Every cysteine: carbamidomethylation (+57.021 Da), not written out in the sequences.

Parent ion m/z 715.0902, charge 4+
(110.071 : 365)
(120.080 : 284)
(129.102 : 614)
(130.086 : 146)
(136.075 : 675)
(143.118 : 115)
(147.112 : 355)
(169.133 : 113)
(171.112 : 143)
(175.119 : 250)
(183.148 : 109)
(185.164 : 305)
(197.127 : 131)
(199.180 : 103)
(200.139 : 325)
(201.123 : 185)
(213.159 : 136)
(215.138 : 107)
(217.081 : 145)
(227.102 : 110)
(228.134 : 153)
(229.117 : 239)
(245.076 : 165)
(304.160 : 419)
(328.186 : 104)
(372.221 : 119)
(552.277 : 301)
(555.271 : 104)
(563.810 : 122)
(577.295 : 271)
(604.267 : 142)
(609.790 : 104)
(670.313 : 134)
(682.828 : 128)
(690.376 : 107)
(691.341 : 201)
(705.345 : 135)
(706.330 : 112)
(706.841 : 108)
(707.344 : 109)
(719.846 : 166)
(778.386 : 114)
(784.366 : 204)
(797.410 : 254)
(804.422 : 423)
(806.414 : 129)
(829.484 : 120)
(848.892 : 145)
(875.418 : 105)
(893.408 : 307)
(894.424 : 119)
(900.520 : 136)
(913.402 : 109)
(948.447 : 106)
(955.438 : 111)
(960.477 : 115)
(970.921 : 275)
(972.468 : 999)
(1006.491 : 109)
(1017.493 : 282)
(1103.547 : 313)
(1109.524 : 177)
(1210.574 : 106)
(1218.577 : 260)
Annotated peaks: y1 = 175.119; y2 = 304.160; y5 = 604.267; y8 = 875.418; y9 = 972.468; y10 = 1109.524; y10^2+ = 555.271; y11 = 1210.574; y12^2+ = 670.313; y13^2+ = 719.846; y14^2+ = 784.366; y15^2+ = 848.892; y16^2+ = 913.402; y17^2+ = 970.921; b2 = 228.134; b6 = 691.341; b7 = 804.422; y9-17 = 955.438; a2 = 200.139; GL-28 internal = 143.118; GL internal = 171.112; ID-28 internal = 201.123; DE-28 internal = 217.081; ID internal = 229.117; DE internal = 245.076; H immonium = 110.071; Y immonium = 136.075
Candidate peptides:
1. NIKDYGLIDEEEVETHPTAVQGDER (0.99)
Elemental formula: C121H189N33O47 | Monoisotopic mass: 2856.3414 Da | Error: -3.4 ppm | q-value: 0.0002

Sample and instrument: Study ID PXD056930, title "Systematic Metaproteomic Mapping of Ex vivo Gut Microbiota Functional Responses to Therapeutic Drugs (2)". The sample: organism: human gut metagenome; material: feces (ex vivo cultured gut microbiota). Digestion of the proteins employed trypsin. Setup: Orbitrap Exploris 480, HCD.